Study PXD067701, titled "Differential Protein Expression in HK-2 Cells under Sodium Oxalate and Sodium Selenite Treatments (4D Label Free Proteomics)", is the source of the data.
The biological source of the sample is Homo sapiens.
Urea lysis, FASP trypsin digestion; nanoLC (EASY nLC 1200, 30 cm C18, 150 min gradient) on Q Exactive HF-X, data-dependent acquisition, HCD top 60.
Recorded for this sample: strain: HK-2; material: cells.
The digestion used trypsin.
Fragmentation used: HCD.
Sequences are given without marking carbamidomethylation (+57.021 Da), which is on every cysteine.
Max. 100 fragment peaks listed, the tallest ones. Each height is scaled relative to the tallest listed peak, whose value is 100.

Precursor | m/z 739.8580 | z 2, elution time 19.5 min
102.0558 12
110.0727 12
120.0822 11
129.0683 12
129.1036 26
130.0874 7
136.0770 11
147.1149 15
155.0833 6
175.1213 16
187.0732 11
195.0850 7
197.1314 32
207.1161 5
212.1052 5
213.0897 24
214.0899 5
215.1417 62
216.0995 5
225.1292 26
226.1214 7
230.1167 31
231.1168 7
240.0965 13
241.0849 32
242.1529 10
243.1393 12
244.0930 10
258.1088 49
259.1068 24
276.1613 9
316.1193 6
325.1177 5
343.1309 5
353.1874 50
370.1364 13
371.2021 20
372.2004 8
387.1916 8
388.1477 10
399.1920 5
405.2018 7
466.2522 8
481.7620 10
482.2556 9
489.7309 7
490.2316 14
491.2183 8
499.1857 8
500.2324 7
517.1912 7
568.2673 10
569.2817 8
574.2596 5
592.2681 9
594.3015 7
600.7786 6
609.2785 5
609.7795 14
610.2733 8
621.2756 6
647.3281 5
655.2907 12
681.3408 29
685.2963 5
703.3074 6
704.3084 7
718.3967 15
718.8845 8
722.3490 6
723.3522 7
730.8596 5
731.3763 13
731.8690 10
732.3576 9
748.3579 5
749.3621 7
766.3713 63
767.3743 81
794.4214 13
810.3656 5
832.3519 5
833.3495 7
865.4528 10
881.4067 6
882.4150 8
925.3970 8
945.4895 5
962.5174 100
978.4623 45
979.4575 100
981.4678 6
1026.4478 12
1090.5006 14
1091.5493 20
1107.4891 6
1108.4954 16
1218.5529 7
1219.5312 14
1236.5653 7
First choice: SGGGEEPALSQYQR
Conf.: almost certain
Other possibilities: none
Modified residues: none
Chemical formula: C61H95N19O24
Share of listed intensity explained: 21%
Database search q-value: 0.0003
Measured neutral mass: 1477.701 Da
Peptide ends: one end was not made by the enzyme
Stretches of unproven order: S1-G4, Y12-Q13
Annotation: {"y(1) +R": 175.1213, "y(3) +YQ": 466.2522, "y(4) +Q": 594.3015, "y(5) +S": 681.3408, "y(6) +L": 794.4214, "y(7) +A": 865.4528, "y(8) +P": 962.5174, "y(8)++": 481.7620, "y(9) +E": 1091.5493, "b(4)": 259.1068, "b(5) +E": 388.1477, "b(6) +E": 517.1912, "b(8) +PA": 685.2963, "y(8)-NH3": 945.4895, "b(5)-H2O": 370.1364, "b(6)-H2O": 499.1857, "precursor-H2O++": 730.8596, "E immonium": 102.0558, "Y immonium": 136.0770}